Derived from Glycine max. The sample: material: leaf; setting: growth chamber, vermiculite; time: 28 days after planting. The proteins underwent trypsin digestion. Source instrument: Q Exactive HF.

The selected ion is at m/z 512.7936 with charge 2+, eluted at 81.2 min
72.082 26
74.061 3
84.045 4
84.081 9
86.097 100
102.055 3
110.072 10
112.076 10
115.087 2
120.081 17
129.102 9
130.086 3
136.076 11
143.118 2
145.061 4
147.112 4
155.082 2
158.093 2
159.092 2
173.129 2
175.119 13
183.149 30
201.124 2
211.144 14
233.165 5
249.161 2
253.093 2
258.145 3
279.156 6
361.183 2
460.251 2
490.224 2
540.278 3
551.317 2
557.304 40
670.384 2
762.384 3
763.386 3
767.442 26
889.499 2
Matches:
#1 SGLPLPGVER [99%]
Formula: C45H77N13O14; Monoisotopic mass: 1023.5713 Da; Matched intensity: 71%; Bond coverage: 6 of 9; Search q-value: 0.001; Observed mass: 1023.573 Da; Stretches of unproven order: S1-G2, G7-E9
Fragment ions: 175.119 (y1), 460.251 (y4), 557.304 (y5), 279.156 (y5(2+)), 670.384 (y6), 767.442 (y7), 145.061 (b2), 258.145 (b3), 158.093 (y1-17), 540.278 (y5-17), 155.082 (int PG), 183.149 (int LP-28), 211.144 (int LP), 72.082 (imm V), 84.045 (imm E-18), 86.097 (imm L/I), 102.055 (imm E)